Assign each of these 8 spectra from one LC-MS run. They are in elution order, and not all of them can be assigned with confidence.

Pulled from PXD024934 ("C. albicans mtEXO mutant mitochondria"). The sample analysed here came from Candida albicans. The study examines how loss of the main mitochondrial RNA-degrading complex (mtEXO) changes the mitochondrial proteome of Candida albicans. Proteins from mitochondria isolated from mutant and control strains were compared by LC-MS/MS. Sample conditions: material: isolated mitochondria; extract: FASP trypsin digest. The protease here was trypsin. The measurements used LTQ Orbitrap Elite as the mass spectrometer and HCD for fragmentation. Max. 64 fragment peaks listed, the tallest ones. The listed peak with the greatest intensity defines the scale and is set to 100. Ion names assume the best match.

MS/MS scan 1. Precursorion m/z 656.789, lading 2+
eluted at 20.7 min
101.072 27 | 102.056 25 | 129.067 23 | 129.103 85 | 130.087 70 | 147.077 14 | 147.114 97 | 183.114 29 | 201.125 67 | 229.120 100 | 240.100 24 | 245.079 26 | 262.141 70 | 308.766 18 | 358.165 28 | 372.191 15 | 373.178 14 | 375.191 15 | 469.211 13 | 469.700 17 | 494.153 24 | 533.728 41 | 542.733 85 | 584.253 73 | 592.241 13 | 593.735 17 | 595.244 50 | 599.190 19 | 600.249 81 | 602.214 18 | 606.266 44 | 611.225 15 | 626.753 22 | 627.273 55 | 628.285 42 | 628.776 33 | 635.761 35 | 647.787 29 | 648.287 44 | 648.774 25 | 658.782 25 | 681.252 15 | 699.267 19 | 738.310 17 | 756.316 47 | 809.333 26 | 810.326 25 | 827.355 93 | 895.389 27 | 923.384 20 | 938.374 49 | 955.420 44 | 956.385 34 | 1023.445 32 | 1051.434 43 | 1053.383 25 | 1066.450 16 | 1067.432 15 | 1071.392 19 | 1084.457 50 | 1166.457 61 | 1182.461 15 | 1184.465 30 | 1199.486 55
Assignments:
147.114,y(1)+
262.141,y(2)+
756.316,y(7)+
827.355,y(8)+
955.420,y(9)+
1084.457,y(10)+
542.733,y(10)++
1199.486,y(11)+
600.249,y(11)++
229.120,b(2)+
358.165,b(3)+
923.384,b(9)+
1051.434,b(10)+
1166.457,b(11)+
129.103,y(1)-H2O+
130.087,y(1)-NH3+
372.191,y(3)-H2O+
373.178,y(3)-NH3+
738.310,y(7)-H2O+
810.326,y(8)-NH3+
469.211,y(9)-H2O++
469.700,y(9)-NH3++
1066.450,y(10)-H2O+
1067.432,y(10)-NH3+
533.728,y(10)-H2O++
1182.461,y(11)-NH3+
201.125,a(2)+
895.389,a(9)+
1023.445,a(10)+
647.787,precursor-H2O++
245.079,internal-DE
101.072,imm. Q
102.056,imm. E
648.287,precursor-H2O++ isotope
Possible identities:
#1 LDEQAEGSAQDK + a sodium ion in place of a proton (+21.982 Da) (site open)	probable, 90%

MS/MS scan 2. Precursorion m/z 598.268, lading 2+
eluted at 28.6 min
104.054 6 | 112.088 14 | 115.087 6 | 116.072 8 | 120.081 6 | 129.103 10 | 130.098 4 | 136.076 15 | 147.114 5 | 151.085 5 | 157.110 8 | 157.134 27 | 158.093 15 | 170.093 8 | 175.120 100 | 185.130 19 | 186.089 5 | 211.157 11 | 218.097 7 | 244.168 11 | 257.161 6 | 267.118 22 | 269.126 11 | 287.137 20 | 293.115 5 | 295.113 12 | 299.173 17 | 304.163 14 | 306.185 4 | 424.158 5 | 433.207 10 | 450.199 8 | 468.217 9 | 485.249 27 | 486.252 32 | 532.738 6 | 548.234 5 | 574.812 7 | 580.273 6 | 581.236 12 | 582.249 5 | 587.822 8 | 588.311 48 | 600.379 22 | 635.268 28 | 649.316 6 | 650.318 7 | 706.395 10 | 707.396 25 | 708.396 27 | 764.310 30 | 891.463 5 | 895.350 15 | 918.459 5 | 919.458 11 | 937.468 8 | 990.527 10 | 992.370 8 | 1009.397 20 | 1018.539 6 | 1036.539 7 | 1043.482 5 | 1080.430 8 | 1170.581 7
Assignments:
175.120,y(1)+
304.163,y(2)+
433.207,y(3)+
548.234,y(4)+
635.268,y(5)+
764.310,y(6)+
895.350,y(7)+
1009.397,y(8)+
1080.430,y(9)+
185.130,b(2)+
299.173,b(3)+
157.110,y(1)-H2O+
158.093,y(1)-NH3+
287.137,y(2)-NH3+
992.370,y(8)-NH3+
157.134,a(2)+
104.054,imm. M
112.088,imm. R-NH3
Possible identities:
#1 LANMESDEER picked at isotope +2	secure, 99%
Bond coverage: 9 of 9 | Stretches of unproven order: none

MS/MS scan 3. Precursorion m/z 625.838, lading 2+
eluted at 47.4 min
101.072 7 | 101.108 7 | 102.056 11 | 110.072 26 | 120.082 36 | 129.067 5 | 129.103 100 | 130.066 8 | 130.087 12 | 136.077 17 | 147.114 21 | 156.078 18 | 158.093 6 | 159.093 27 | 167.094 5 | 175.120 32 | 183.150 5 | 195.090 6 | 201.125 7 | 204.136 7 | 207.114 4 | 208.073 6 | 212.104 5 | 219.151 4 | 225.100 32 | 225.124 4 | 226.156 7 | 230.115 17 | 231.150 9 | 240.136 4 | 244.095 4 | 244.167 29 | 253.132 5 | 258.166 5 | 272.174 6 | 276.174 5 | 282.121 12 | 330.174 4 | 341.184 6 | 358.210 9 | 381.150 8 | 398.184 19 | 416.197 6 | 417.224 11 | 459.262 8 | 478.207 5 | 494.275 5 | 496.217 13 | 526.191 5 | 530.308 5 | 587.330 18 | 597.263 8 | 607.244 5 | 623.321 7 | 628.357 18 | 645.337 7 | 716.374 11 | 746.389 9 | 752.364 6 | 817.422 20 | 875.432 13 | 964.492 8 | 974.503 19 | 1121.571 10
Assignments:
147.114,y(1)+
244.167,y(2)+
358.210,y(3)+
459.262,y(4)+
645.337,y(5)+
746.389,y(6)+
875.432,y(7)+
974.503,y(8)+
1121.571,y(9)+
276.174,b(2)+
129.103,y(1)-H2O+
130.087,y(1)-NH3+
226.156,y(2)-H2O+
341.184,y(3)-NH3+
101.108,a(1)+
102.056,imm. E
120.082,imm. F
159.093,imm. W
Possible identities:
#1 KFVETWTNPK picked at isotope +1	secure, 99%
Bond coverage: 9 of 9 | Stretches of unproven order: none

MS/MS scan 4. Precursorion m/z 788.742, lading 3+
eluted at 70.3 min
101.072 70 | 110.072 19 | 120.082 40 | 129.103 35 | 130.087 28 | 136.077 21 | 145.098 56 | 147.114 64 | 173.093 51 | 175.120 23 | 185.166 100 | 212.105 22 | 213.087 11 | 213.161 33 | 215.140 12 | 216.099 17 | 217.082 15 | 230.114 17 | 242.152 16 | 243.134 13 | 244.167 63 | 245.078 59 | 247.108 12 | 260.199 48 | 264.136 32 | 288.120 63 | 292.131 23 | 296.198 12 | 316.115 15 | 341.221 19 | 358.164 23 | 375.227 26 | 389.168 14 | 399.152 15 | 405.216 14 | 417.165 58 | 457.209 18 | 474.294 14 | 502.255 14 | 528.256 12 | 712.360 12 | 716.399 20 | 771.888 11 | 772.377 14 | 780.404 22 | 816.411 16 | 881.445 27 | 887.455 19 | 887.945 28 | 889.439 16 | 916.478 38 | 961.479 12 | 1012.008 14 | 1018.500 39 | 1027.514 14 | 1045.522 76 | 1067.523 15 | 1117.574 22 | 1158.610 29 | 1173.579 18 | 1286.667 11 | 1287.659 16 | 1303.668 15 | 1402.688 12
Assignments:
147.114,y(1)+
260.199,y(2)+
881.445,y(7)+
1018.500,y(8)+
1117.574,y(9)+
1303.668,y(11)+
780.404,y(13)++
887.945,y(15)++
961.479,y(16)++
1012.008,y(17)++
213.161,b(2)+
341.221,b(3)+
129.103,y(1)-H2O+
130.087,y(1)-NH3+
771.888,y(13)-NH3++
1067.523,y(18)-NH3++
185.166,a(2)+
101.072,imm. Q
110.072,imm. H
120.082,imm. F
136.077,imm. Y
Possible identities:
#1 VIQTFSQQQSVVHSYNQEIK picked at isotope +1	secure, 99%
Bond coverage: 11 of 19 | Stretches of unproven order: V1-I2, S6-Q7, S10-V11, S14-E18

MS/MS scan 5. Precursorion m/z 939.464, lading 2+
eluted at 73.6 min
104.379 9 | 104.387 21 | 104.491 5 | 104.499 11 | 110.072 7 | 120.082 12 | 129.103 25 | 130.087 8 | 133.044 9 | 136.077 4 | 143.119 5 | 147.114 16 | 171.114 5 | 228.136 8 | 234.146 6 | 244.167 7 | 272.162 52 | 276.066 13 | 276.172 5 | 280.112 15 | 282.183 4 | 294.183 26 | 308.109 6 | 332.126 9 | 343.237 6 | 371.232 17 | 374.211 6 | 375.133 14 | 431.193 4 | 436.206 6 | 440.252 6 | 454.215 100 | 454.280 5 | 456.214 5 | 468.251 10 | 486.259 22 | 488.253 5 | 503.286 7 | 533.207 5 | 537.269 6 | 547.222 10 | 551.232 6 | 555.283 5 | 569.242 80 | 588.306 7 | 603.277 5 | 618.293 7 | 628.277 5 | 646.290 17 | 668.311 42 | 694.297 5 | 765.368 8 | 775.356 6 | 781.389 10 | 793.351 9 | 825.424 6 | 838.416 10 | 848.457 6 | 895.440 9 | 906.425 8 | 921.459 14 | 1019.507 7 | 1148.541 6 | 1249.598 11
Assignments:
147.114,y(1)+
234.146,y(2)+
906.425,y(8)+
1019.507,y(9)+
1148.541,y(10)+
1249.598,y(11)+
228.136,b(2)+
129.103,y(1)-H2O+
130.087,y(1)-NH3+
838.416,b(8)-H2O+
Possible identities:
#1 INNNGITELSNDENLSK picked at isotope +3	favoured, 75%
#2 INNN[Deamidated]GITELSNDENLSK picked at isotope +2	outside chance, 15%
A deamidated peptide is hard to tell from a heavier isotope of the unmodified one.

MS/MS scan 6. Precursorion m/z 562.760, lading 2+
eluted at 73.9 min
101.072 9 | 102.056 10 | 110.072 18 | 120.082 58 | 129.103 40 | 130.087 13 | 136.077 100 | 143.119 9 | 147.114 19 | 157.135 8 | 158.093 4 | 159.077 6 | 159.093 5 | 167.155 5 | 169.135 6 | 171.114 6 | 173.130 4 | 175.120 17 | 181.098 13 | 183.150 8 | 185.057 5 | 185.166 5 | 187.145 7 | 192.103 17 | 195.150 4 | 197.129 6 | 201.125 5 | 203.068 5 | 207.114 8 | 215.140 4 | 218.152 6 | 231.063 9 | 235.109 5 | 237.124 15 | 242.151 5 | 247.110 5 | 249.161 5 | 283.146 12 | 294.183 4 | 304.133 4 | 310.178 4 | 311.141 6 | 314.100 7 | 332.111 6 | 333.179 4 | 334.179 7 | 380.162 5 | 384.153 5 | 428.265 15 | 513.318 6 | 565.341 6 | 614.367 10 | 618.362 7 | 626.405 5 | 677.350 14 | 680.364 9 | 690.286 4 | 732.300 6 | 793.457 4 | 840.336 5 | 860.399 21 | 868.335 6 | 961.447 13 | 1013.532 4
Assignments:
147.114,y(1)+
294.183,y(2)+
690.286,y(5)+
860.399,y(7)+
961.447,y(8)+
129.103,y(1)-H2O+
130.087,y(1)-NH3+
247.110,b(2)-H2O+
304.133,b(3)-H2O+
237.124,a(2)+
120.082,imm. F
136.077,imm. Y
Possible identities:
#1 YTGIVDC[Carbamidomethyl]FK with a sodium ion in place of a proton (+21.982 Da); the site is not settled	probable, 90%

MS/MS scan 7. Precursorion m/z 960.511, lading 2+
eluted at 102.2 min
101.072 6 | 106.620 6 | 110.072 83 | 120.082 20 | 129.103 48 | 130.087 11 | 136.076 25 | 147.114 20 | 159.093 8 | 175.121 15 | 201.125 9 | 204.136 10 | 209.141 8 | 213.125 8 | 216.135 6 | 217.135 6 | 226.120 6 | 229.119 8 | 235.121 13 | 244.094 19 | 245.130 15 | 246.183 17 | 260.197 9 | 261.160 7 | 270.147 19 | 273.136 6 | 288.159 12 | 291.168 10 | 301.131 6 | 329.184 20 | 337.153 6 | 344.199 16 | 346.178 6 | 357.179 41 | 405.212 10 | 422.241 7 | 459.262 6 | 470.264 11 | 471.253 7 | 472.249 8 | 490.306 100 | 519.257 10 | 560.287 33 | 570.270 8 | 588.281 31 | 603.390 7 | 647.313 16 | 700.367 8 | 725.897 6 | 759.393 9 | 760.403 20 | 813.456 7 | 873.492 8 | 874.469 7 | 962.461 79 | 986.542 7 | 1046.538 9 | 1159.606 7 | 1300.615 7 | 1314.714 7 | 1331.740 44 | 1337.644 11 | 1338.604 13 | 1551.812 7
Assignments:
147.114,y(1)+
204.136,y(2)+
291.168,y(3)+
405.212,y(4)+
519.257,y(5)+
647.313,y(7)+
760.403,y(8)+
873.492,y(9)+
1331.740,y(13)+
288.159,b(3)+
588.281,b(5)+
1046.538,b(9)+
1159.606,b(10)+
129.103,y(1)-H2O+
130.087,y(1)-NH3+
1314.714,y(13)-NH3+
725.897,y(14)-H2O++
270.147,b(3)-H2O+
570.270,b(5)-H2O+
560.287,a(5)+
346.178,internal-PTF
459.262,internal-PTFL
110.072,imm. H
120.082,imm. F
136.076,imm. Y
Possible identities:
#1 SSLYHPTFLILGANNSGK picked at isotope +1	secure, 99%
Bond coverage: 10 of 17 | Stretches of unproven order: S1-L3, Y4-H5, P6-L9, G12-A13

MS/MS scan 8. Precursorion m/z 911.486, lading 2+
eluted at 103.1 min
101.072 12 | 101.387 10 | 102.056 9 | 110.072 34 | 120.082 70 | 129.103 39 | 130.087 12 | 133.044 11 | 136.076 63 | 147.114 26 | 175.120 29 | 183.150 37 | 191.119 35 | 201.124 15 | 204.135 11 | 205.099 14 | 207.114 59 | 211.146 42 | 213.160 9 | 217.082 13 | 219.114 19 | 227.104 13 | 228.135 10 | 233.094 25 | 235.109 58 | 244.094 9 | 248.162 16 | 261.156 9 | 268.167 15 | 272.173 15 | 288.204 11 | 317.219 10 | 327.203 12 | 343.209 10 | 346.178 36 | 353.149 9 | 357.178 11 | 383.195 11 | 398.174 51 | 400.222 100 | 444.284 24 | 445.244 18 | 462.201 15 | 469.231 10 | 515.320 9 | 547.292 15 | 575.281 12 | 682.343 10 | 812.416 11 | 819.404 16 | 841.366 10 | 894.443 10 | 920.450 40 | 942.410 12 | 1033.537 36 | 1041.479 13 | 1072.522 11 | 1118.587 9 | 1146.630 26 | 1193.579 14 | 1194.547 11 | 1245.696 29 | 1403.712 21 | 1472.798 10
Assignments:
147.114,y(1)+
248.162,y(2)+
682.343,y(6)+
819.404,y(7)+
920.450,y(8)+
1033.537,y(9)+
1146.630,y(10)+
1245.696,y(11)+
219.114,b(2)+
462.201,b(5)+
575.281,b(6)+
129.103,y(1)-H2O+
130.087,y(1)-NH3+
191.119,a(2)+
547.292,a(6)+
228.135,internal-GGI
244.094,internal-EGG
327.203,internal-GGIV
357.178,internal-EGGI
102.056,imm. E
110.072,imm. H
120.082,imm. F
Possible identities:
#1 AFEGGIVIITHSAEFTK picked at isotope +2	secure, 99%
Bond coverage: 10 of 16 | Stretches of unproven order: A1-F2, E3-G5, S12-F15